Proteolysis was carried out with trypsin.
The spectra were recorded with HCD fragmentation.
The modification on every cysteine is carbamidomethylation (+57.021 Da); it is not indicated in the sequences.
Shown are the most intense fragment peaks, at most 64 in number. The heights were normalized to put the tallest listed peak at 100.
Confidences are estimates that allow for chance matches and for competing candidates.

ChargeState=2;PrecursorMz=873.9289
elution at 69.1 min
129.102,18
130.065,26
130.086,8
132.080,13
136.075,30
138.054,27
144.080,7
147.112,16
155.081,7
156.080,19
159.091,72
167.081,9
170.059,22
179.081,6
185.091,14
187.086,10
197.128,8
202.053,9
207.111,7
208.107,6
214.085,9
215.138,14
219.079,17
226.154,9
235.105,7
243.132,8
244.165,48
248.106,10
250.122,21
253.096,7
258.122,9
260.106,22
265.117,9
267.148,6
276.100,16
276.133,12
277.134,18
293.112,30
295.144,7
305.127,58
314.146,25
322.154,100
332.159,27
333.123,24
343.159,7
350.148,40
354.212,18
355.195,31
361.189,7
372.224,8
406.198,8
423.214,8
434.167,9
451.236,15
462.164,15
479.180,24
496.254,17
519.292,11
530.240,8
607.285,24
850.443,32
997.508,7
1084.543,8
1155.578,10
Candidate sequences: {"WYEIASFPSFFQPK": "99%"}
Modifications: none
Formula: C88H115N17O21
Bond coverage: 9 of 13
What each peak is: [(147.112, "y(1)+ +K"), (244.165, "y(2)+ +P"), (372.224, "y(3)+ +Q"), (519.292, "y(4)+ +F"), (850.443, "y(7)+ +PSF"), (997.508, "y(8)+ +F"), (1084.543, "y(9)+ +S"), (1155.578, "y(10)+ +A"), (350.148, "b(2)+ +WY"), (129.102, "y(1)-H2O+"), (130.086, "y(1)-NH3+"), (226.154, "y(2)-H2O+"), (354.212, "y(3)-H2O+"), (355.195, "y(3)-NH3+"), (322.154, "a(2)+"), (314.146, "int(SFP-H2O)"), (332.159, "int(SFP)"), (406.198, "int(YEI)"), (607.285, "int(PSFFQ)"), (136.075, "imm Y"), (159.091, "imm W")]